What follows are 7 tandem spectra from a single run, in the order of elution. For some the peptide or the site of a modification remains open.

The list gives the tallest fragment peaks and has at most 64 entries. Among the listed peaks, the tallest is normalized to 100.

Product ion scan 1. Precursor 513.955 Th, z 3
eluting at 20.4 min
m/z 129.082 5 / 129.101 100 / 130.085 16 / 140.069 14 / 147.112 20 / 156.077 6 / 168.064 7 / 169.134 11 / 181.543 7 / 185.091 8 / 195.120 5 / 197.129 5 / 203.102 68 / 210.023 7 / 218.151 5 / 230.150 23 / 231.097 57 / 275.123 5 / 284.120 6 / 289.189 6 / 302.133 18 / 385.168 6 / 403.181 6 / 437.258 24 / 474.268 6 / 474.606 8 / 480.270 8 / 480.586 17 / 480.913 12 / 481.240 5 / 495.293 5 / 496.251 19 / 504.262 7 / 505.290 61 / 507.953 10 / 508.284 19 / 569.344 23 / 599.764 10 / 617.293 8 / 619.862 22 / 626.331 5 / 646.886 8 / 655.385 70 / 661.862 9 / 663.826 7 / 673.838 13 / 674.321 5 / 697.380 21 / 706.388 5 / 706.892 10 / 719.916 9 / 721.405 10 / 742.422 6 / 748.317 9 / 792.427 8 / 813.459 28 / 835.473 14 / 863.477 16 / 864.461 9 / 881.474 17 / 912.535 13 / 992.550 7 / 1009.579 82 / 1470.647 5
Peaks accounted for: none
Possible peptides: unidentified

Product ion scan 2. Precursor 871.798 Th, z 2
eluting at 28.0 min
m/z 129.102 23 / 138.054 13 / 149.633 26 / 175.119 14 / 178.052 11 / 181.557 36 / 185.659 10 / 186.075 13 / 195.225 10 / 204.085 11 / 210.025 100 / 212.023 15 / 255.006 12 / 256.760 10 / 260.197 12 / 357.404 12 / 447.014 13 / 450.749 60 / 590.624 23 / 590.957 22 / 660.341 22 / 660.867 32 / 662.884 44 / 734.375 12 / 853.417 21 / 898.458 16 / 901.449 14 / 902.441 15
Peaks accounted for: none
Possible peptides: no reliable match

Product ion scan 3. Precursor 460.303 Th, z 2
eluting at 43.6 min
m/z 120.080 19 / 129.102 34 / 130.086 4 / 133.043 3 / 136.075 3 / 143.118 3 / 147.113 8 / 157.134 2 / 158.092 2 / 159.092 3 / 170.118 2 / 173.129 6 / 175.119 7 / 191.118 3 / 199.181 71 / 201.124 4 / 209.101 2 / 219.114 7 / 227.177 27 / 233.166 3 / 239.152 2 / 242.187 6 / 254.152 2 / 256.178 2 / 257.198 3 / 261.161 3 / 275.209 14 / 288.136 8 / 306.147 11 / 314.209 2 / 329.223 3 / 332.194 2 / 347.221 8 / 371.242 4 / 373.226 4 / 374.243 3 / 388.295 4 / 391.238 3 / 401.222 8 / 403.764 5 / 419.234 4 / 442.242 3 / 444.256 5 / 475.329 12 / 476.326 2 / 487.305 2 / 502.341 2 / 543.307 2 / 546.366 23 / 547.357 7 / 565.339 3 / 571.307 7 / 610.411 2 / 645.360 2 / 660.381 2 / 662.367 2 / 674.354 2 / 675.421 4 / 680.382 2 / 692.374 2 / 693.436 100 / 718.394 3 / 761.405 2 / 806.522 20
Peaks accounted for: 147.113 (y1 +K); 388.295 (y3 +KL); 475.329 (y4 +S); 546.366 (y5 +A); 261.161 (b2 +FI); 374.243 (b3 +L); 129.102 (y1-H2O); 130.086 (y1-NH3); 242.187 (y2-H2O); 233.166 (a2); 120.080 (immonium F)
Possible peptides:
  FILASKLK - 65%

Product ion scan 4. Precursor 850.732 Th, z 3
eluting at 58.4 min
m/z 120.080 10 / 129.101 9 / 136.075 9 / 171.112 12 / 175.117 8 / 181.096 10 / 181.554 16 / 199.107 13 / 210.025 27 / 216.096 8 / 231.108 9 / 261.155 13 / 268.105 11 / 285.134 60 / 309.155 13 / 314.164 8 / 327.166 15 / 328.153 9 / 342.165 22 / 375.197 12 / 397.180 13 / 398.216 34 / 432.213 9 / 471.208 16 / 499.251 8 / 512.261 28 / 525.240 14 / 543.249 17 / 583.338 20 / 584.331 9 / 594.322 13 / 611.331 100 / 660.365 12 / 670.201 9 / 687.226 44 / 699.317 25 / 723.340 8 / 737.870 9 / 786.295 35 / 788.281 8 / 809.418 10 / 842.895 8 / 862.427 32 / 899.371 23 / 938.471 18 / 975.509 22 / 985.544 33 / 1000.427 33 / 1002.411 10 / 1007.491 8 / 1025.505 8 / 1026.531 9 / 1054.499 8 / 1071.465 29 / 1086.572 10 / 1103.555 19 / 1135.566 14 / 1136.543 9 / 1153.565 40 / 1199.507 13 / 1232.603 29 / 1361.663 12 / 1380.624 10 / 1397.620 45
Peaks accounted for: none
Possible peptides: no confident match

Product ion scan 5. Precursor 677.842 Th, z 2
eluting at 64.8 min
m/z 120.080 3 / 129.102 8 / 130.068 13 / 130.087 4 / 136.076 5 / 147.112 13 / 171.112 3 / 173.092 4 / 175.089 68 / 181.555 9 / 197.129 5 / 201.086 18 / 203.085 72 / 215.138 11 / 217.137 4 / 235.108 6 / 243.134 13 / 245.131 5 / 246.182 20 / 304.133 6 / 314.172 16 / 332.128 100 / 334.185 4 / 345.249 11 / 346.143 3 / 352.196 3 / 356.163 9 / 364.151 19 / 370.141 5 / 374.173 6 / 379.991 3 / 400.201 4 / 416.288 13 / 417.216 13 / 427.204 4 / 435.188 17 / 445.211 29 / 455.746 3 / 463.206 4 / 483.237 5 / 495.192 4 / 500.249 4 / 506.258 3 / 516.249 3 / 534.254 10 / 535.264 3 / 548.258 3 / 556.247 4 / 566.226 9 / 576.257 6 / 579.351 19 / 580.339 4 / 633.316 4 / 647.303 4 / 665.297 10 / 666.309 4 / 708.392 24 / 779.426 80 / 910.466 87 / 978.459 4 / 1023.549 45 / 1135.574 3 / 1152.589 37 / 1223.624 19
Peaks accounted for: none
Possible peptides: no reliable match

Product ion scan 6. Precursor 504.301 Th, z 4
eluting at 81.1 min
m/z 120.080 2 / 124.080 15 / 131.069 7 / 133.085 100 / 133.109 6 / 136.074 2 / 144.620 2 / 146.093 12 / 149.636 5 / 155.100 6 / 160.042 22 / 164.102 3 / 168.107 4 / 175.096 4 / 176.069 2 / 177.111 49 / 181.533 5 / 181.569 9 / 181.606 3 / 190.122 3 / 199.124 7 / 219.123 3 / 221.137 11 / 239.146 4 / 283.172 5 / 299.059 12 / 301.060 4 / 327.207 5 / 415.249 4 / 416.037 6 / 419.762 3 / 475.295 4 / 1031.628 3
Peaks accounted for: none
Possible peptides: not identified

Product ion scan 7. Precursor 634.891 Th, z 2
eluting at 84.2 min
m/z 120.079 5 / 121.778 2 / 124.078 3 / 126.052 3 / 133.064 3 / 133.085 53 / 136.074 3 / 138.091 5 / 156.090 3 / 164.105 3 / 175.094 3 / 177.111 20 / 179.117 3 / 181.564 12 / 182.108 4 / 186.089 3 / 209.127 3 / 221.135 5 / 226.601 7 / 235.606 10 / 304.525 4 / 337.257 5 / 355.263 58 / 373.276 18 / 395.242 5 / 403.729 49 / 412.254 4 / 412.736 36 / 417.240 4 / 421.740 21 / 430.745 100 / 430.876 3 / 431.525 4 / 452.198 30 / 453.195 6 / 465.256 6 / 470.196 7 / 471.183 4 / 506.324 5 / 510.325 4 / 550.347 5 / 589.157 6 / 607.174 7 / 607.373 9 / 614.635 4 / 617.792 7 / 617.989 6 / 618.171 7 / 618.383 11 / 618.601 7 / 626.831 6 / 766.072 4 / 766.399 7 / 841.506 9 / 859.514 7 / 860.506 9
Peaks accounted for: none
Possible peptides: no peptide assigned

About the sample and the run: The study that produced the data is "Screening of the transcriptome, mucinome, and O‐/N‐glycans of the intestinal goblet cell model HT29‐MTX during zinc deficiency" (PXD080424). Sample origin: Homo sapiens. Digestion: trypsin. Instrument: Orbitrap Eclipse (fragmentation by HCD).